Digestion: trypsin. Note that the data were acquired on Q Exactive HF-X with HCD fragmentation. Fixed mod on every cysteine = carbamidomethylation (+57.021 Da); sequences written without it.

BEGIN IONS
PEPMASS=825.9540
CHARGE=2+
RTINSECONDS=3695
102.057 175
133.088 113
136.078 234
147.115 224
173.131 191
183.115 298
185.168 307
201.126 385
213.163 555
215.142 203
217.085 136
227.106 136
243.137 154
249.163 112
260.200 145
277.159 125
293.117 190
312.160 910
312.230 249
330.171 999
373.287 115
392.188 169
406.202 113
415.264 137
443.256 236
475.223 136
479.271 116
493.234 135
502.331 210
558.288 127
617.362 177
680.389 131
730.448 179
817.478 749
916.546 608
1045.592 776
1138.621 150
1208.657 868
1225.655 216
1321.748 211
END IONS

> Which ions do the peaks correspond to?
147.12 y1 +K, 260.20 y2 +I, 373.29 y3 +L, 502.33 y4 +E, 617.36 y5 +D, 730.45 y6 +L, 817.48 y7 +S, 916.55 y8 +V, 1045.59 y9 +E, 1208.66 y10 +Y, 1321.75 y11 +L, 201.13 b2 +LS, 330.17 b3 +E, 443.26 b4 +L, 183.12 b2-H2O, 312.16 b3-H2O, 173.13 a2, 415.26 a4, 215.14 internal EL-CO, 217.09 internal SE, 243.14 internal EL, 249.16 internal LY-CO, 277.16 internal LY, 293.12 internal YE, 392.19 internal YEV, 406.20 internal ELY, 493.23 internal SELY, 102.06 Imm-E, 136.08 Imm-Y

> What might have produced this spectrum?
LSELYEVSLDELIK, probability 0.99

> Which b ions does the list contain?
b2, b3 and b4.

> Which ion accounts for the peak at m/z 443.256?
At m/z 443.256 the ion is b4, which denotes the first 4 residues (LSEL), charge 1+.